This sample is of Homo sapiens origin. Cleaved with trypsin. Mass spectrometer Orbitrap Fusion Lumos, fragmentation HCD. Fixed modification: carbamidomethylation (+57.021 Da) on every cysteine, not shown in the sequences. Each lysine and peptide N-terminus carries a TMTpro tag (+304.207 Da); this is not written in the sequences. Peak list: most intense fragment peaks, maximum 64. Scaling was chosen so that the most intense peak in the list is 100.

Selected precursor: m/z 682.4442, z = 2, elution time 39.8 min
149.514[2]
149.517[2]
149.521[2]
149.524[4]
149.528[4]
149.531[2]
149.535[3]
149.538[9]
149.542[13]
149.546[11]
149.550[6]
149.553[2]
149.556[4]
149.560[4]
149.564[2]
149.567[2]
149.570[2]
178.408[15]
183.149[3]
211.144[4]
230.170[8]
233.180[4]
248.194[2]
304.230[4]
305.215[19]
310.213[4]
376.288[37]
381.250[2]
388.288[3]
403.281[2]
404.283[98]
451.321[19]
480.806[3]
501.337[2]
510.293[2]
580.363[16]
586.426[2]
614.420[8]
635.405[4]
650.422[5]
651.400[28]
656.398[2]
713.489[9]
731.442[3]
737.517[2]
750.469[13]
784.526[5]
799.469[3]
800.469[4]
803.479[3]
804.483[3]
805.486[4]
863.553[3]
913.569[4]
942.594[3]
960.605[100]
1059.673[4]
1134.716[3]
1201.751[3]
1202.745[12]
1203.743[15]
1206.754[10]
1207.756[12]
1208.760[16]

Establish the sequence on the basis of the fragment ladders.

The 2+ precursor at m/z 682.4442 corresponds to a neutral mass of 1362.874 Da.

The y ladder begins at 19.018 (water plus a proton) and is read from the C-terminus:
y1 451.321: +432.303 = K(+304.21)
y2 580.363: +129.042 = E
y3 651.400: +71.037 = A
y4 750.469: +99.069 = V
y5 863.553: +113.084 = L/I
y6 960.605: +97.052 = P
MH+ minus the last y ion: 403.28 = V with the terminal +304.21

The b series is read from the N-terminus and starts from a proton (1.007):
b1 404.283: +403.276 = V with the terminal +304.21
b2 501.337: +97.054 = P
b3 614.420: +113.083 = L/I
b4 713.489: +99.069 = V
b5 784.526: +71.037 = A
b6 913.569: +129.043 = E
Step from the last b ion to MH+ less water: 432.30 = K(+304.21)

Answer: the peptide is VPLVAEK, with calculated mass 1362.873 Da. The mass differences alone cannot distinguish L from I.

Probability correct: 99%
Peak labels: {"internal PL-CO": 183.149, "internal PL": 211.144, "tag ion": 305.215, "internal PLV": 310.213, "a1": 376.288, "internal PLVA": 381.250, "b1": 404.283, "y1": 451.321, "y6++": 480.806, "b2": 501.337, "internal PLVAE": 510.293, "y2": 580.363, "a3": 586.426, "b3": 614.420, "y3": 651.400, "b4": 713.489, "y4": 750.469, "b5": 784.526, "y5": 863.553, "b6": 913.569, "y6-H2O": 942.594, "y6": 960.605}